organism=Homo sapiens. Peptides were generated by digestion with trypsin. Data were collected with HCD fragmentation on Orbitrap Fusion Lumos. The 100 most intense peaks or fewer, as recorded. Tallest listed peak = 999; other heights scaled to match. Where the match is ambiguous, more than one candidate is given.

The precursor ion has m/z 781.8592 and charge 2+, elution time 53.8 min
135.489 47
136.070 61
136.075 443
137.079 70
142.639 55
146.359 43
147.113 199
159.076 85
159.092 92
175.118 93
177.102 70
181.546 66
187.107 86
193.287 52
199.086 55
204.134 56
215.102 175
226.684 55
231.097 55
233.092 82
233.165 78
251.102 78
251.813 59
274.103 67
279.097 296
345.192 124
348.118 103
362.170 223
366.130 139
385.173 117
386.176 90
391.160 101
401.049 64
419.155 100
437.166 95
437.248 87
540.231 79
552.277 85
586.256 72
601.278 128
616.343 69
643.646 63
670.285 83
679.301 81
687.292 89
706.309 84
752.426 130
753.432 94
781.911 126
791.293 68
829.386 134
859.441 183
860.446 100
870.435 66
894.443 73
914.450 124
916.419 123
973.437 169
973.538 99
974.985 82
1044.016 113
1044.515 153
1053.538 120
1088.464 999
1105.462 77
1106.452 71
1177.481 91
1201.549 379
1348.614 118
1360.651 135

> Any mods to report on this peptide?
Yes. Reportable: deamidation on N5.

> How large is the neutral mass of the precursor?
From (m/z − 1.00728) × 2 we get 1561.704 Da.

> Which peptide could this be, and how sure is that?
  DVFLN[Deamidated]GSYNDYVR: high

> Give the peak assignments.
- 175.118: y1
- 437.248: y3
- 552.277: y4
- 829.386: y6
- 916.419: y7
- 973.437: y8
- 1088.464: y9
- 1201.549: y10
- 601.278: y10^2+
- 1348.614: y11
- 215.102: b2
- 362.170: b3
- 187.107: a2
- 233.092: internal SY-H2O
- 251.102: internal SY
- 279.097: internal DY
- 136.075: imm Y
- 137.079: imm Y M+1

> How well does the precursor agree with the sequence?
The calculated m/z equals 781.8597; accordingly, the error equals -0.7 ppm.